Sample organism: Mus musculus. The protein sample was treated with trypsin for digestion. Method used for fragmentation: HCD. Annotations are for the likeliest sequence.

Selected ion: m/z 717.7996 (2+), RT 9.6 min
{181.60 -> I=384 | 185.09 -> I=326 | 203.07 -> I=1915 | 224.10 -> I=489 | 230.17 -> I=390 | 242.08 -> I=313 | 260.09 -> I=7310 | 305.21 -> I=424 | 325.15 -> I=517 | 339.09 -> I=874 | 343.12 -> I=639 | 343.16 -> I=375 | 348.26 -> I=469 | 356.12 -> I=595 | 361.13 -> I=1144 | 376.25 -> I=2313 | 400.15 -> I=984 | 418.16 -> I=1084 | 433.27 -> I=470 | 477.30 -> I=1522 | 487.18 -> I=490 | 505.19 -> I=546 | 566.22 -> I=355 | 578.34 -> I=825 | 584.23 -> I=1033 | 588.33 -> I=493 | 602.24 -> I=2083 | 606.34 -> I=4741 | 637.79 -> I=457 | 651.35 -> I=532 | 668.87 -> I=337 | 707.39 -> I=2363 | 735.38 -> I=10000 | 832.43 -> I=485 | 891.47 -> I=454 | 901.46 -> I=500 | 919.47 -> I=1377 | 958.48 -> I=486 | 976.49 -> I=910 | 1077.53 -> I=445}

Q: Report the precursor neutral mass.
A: That works out to 1433.585 Da: (m/z − 1.00728) × 2.

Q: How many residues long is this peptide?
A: It has 11 residues.

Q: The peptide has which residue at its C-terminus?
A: D, aspartate.

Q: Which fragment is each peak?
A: b1 +[+304.2071]-A at 376.25 | b2 +T at 477.30 | b3 +E at 606.34 | b4 +E at 735.38 | b5 +P at 832.43 | b6 +S at 919.47 | b7 +G at 976.49 | b8 +T at 1077.53 | y2-H3PO4 at 203.07 | y3-H3PO4 at 260.09 | y4-H3PO4 at 361.13 | y5-H3PO4 at 418.16 | y6-H3PO4 at 505.19 | y7-H3PO4 at 602.24 | b3-H2O at 588.33 | b6-H2O at 901.46 | b7-H2O at 958.48 | a1 at 348.26 | a3 at 578.34 | a4 at 707.39 | a6 at 891.47 | int(PS) at 185.09 | int(PSGT) at 343.16 | tag ion at 305.21

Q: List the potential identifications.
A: [+304.2071]-ATEEPSGTGS[+79.9663]D [99%]

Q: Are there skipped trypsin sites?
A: No missed sites.

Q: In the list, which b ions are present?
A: b1, b2, b3, b4, b5, b6, b7 and b8.